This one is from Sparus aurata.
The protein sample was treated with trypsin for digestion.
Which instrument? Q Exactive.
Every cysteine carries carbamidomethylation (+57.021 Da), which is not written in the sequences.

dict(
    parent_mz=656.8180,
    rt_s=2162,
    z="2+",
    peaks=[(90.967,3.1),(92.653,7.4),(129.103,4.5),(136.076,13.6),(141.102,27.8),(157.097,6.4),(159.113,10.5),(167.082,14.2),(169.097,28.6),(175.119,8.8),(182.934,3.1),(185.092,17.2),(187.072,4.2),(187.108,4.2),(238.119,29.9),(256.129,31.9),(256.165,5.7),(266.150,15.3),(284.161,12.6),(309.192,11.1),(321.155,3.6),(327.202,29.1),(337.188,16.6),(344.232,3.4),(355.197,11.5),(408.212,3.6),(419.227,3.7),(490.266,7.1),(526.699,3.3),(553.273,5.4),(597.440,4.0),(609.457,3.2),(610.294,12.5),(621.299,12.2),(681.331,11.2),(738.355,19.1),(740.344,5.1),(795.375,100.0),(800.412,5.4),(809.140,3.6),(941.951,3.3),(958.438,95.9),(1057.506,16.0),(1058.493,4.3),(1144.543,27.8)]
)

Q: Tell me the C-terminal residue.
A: Arginine, symbol R.

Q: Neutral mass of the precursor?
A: From (m/z − 1.00728) × 2 we get 1311.621 Da.

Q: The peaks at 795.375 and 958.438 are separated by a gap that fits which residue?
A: The match is tyrosine (Y): gap 163.063, residue mass 163.063.

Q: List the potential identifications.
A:
  APSVYGGAGGYGTR (confidence 0.99)

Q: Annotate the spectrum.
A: 795.38 y9 | 958.44 y10 | 256.13 b3 | 238.12 b3-H2O | 327.20 a4 | 169.10 b2 | 141.10 a2 | 1144.54 y12 | 738.36 y8 | 185.09 internal PS | 337.19 b4-H2O | 1057.51 y11 | 266.15 internal PSV-H2O | 167.08 internal PS-H2O | 136.08 imm Y | 284.16 internal PSV | 610.29 y6 | 621.30 y13(2+) | 355.20 b4 | 681.33 y7 | 159.11 internal SV-CO | 175.12 y1 | 157.10 internal PS-CO | 553.27 y5 | 187.11 internal SV

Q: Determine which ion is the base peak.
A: The peak at m/z 795.375 is assigned to y9, which represents the last 9 residues (GGAGGYGTR), charge 1+.